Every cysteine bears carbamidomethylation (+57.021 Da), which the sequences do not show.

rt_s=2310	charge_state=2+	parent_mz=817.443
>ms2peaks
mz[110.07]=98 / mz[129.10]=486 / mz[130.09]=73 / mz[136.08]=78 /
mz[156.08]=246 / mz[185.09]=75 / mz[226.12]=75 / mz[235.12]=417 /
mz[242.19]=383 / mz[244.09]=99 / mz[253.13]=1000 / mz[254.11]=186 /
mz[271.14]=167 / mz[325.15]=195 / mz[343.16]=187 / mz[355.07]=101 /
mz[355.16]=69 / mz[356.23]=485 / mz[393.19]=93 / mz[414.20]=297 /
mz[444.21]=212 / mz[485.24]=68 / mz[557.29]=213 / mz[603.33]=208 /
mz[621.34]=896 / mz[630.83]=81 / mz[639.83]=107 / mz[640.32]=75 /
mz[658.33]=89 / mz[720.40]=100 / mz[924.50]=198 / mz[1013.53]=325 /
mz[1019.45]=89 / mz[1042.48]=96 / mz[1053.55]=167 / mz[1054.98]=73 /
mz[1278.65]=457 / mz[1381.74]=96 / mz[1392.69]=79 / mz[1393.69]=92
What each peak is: 156.08 y1, 253.13 y2, 621.34 y6, 924.50 y9, 1278.65 y12, 639.83 y12++, 1392.69 y13, 242.19 b2, 356.23 b3, 1381.74 b13, 235.12 y2-H2O, 393.19 y4-H2O, 603.33 y6-H2O, 630.83 y12-H2O++, 226.12 internal PQ, 355.16 internal PQE, 110.07 H immonium, 1393.69 y13 isotope
Matches:
* LKNPQEGFVPLGTPH (99%)
Intensity explained: 60%; Bonds covered: 6 of 14; Source protein: Stabilizer of axonemal microtubules 5 (SAXO5, Q8NA69); Protein positions: 467-481; Species: Homo sapiens; Neutral mass: 1632.871 Da; Order taken from the database: L1-K2, P4-E6, G7-V9, P10-T13

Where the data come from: Sample source (organism): Homo sapiens. Fragment ions were generated by HCD.